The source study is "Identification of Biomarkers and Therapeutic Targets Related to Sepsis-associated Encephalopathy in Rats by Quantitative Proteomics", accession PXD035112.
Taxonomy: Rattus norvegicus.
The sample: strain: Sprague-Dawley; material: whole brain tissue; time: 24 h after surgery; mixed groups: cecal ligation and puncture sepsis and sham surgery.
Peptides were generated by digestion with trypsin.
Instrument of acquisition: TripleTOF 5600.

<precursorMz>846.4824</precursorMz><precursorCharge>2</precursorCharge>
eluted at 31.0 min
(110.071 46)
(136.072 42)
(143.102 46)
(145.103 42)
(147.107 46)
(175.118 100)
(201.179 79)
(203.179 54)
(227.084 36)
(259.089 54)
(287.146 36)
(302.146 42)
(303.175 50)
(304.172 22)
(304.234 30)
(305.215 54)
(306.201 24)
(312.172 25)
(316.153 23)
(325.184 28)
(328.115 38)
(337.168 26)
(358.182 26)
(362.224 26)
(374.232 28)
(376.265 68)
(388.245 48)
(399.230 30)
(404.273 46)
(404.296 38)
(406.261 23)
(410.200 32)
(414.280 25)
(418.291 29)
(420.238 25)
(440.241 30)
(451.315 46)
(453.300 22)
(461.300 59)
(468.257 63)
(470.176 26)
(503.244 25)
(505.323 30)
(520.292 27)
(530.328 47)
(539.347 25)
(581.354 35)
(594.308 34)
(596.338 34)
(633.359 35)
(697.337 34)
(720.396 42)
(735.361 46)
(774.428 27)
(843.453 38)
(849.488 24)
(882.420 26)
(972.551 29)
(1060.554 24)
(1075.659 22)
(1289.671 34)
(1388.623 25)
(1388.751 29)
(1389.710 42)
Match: [iTRAQ8plex]-VGC[Carbamidomethyl]VELLNTVQR
Confidence in the match: very likely
Chemical formula: C65[13C]7H126N21[15N]O22S | Calculated monoisotopic mass: 1690.9343 Da | Precursor error: +9.4 ppm | Residues the ladder does not order: C3-V4, E5-V10
Peak labels: y1 (175.118), y2 (303.175), y8 (972.551), b1 (404.273), b2 (461.300), b4 (720.396)